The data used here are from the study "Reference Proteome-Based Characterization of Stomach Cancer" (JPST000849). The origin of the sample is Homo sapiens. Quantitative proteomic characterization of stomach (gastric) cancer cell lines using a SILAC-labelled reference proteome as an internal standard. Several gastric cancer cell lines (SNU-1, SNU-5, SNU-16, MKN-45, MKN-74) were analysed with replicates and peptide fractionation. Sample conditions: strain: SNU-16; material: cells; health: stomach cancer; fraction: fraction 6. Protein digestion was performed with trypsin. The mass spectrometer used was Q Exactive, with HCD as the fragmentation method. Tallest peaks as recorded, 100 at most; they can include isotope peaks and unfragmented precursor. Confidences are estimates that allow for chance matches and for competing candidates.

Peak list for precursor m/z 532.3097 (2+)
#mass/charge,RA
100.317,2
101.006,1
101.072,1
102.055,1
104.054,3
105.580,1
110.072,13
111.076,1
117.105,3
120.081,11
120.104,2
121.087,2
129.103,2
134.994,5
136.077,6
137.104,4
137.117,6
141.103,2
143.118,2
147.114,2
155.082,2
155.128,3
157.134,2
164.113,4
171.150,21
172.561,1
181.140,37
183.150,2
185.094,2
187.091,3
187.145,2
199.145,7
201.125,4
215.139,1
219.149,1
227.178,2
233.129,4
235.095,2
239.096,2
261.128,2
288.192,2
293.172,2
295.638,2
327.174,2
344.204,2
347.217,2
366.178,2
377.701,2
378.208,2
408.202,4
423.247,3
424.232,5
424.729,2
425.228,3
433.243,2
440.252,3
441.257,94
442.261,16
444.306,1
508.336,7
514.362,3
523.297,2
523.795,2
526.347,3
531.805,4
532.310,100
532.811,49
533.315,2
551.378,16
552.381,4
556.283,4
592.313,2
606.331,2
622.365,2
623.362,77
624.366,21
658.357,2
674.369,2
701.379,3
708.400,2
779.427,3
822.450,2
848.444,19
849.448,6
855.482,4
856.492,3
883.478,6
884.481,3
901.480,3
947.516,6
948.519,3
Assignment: VVFR[Label:13C(6)]DPYR[Label:13C(6)]
ID confidence: almost certain, 99%
PTMs: a heavy SILAC label on R4 and a heavy SILAC label on R8
Calculated monoisotopic mass: 1062.6013 Da
Precursor mass error: +3.3 ppm
Explained intensity: 77%
Cleavages seen: 5 of 7
Protein: Large ribosomal subunit protein uL2 (RPL8, P62917)
Location: 61-68
Protein's organism: Homo sapiens
Observed mass: 1062.605 Da
Identified fragments:
120.08  imm F
136.08  imm Y
164.11  y1-NH3
171.15  a2
181.14  y1
199.15  b2
327.17  y2-NH3
344.20  y2
423.25  y3-H2O
424.23  y3-NH3
425.23  int. FR[Label:13C(6)]D
433.24  y6 2+
441.26  y3
442.26  y3 isotope
508.34  b4
523.30  p-H2O 2+
523.80  p-NH3 2+
532.31  p 2+
532.81  p 2+ isotope
533.32  p 2+ 2nd isotope
556.28  y4
606.33  b5-NH3
623.36  b5
624.37  b5 isotope
701.38  y5-NH3
848.44  y6-NH3
849.45  y6-NH3 isotope
855.48  a7
856.49  a7 isotope
883.48  b7
884.48  b7 isotope
947.52  y7-NH3
948.52  y7-NH3 isotope